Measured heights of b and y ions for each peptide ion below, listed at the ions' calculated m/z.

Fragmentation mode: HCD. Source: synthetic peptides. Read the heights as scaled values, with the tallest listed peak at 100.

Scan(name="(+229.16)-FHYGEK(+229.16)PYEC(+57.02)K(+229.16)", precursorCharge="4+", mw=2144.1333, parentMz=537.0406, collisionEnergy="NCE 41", mz=[257.652, 268.657, 339.184, 367.695, 376.276, 377.239, 407.566, 432.216, 463.236, 514.298, 536.306, 610.845, 641.865, 665.349, 706.386, 734.382, 734.897, 816.429, 828.412, 863.425, 925.465], intensity=[17, 3, 12, 23, 41, 52, 13, 17, 4, 96, 100, 24, 7, 36, 5, 9, 10, 7, 22, 11, 28], annotation=["b2++", "y2++", "b3++", "b4++", "y1", "b1", "b6+++", "b5++", "y5++", "b2", "y2", "b6++", "y6++", "y3", "y7++", "b4", "y8++", "y9++", "y4", "b5", "y5"])

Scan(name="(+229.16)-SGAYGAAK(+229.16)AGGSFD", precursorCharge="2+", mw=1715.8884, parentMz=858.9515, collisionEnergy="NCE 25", mz=[317.202, 374.224, 445.261, 553.225, 582.843, 608.324, 618.361, 646.872, 665.346, 675.383, 718.899, 736.383, 792.433, 807.420, 910.483, 981.520, 1052.557, 1109.579, 1272.642, 1400.701], intensity=[20, 11, 38, 5, 45, 31, 50, 26, 10, 24, 46, 18, 100, 16, 13, 12, 6, 24, 13, 10], annotation=["b1", "b2", "b3", "y6", "b8++", "b4", "b9++", "b10++", "b5", "b11++", "b12++", "b6", "b13++", "b7", "y7", "y8", "y9", "y10", "y11", "y13"])

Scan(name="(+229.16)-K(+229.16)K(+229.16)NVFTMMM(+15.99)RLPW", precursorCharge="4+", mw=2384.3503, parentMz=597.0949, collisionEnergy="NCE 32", mz=[205.097, 302.150, 315.567, 353.581, 386.604, 415.234, 435.627, 469.309, 512.990, 529.868, 571.335, 579.402, 652.937, 657.715, 695.410, 768.981, 849.411, 980.451, 1081.499], intensity=[15, 59, 5, 17, 41, 6, 84, 100, 57, 6, 8, 9, 17, 21, 35, 10, 16, 14, 11], annotation=["y1", "y2", "b2+++", "b3+++", "b4+++", "y3", "b5+++", "b6+++", "b7+++", "b3++", "y4", "b4++", "b5++", "b10+++", "b11+++", "b7++", "y6", "y7", "y8"])